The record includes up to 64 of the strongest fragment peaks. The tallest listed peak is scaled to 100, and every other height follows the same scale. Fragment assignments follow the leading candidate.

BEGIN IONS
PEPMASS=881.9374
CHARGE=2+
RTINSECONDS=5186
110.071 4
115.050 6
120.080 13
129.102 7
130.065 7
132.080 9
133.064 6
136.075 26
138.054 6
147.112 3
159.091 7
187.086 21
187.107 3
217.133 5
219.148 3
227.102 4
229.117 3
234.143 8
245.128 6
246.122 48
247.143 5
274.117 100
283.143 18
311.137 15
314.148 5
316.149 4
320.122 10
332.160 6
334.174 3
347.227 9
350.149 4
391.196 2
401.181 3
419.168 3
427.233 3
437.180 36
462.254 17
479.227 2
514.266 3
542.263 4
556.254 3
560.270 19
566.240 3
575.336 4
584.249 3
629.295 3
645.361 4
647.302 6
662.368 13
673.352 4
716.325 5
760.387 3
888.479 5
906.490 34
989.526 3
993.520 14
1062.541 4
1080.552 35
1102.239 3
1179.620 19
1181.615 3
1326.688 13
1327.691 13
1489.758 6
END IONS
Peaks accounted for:
120.080,F immonium
129.102,y1-H2O
136.075,Y immonium
147.112,y1
159.091,W immonium
187.107,internal VS
217.133,internal PF-CO
219.148,internal FV-CO
229.117,internal LD
234.143,y2
245.128,internal PF
246.122,a2
247.143,internal FV
274.117,b2
283.143,internal YF-CO
311.137,internal YF
314.148,internal SPF-H2O
316.149,internal SLD
332.160,internal SPF
334.174,internal FVS
347.227,y3
350.149,internal WY
419.168,b3-H2O
437.180,b3
462.254,y4
556.254,a4
560.270,internal PFSLD
566.240,b4-H2O
575.336,y5
584.249,b4
662.368,y6
673.352,internal PFSLDL
888.479,y8-H2O
906.490,y8
993.520,y9
1062.541,y10-H2O
1080.552,y10
1179.620,y11
1326.688,y12
1327.691,y12+i
1489.758,y13
Rank 1: SWYFVSSPFSLDLSK
Conf.: 99%
Other possibilities: none
Calculated monoisotopic mass: 1761.8614 Da; Matched intensity: 82%; Cleavages seen: 12 of 14; Observed mass: 1761.860 Da

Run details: The material is from Homo sapiens. Conditions of this sample: material: tumor tissue; clinical group: clear cell renal cell carcinoma; extract: HLA class II peptides (Tü39 and L243 immunoprecipitation). The peptides went into the measurement without being digested by a protease. Setup: LTQ Orbitrap, HCD.